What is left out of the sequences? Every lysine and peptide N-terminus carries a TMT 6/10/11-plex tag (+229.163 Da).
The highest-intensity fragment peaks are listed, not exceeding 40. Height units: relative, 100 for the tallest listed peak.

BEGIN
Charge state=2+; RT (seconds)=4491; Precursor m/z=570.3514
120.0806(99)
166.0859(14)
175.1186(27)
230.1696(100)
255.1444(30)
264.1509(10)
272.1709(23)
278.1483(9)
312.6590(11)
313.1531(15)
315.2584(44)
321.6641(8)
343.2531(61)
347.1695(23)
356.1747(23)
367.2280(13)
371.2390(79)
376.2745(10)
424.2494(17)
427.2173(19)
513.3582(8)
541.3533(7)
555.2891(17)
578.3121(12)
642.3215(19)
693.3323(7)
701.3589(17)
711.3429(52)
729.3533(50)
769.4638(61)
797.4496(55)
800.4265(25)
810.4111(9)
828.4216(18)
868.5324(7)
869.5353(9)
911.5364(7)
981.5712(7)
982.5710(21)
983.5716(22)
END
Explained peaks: y(1) (175.1186), y(2) (272.1709), y(3) (371.2390), y(7) (797.4496), b(1) (343.2531), b(3) (541.3533), b(5) (769.4638), b(6) (868.5324), y(2)-NH3 (255.1444), a(1) (315.2584), a(3) (513.3582), internal PTLD (427.2173), intact tag (230.1696)
Matches:
- LPTLDVPR, probability 0.99
Molecular formula: C49[13C]4H91N12[15N]O14 | Calculated monoisotopic mass: 1138.6913 Da | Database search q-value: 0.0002 | Organism: Drosophila melanogaster | Order not fixed by the main ion series: P2-T3, L4-D5

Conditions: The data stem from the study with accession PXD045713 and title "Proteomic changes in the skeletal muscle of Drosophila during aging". The sample material stems from Drosophila melanogaster. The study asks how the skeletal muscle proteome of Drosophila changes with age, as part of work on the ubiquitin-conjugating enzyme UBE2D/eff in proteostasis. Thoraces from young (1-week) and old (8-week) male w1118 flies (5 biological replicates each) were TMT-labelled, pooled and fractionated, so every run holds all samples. The digestion used trypsin. Spectra from Orbitrap Fusion, fragmentation method HCD.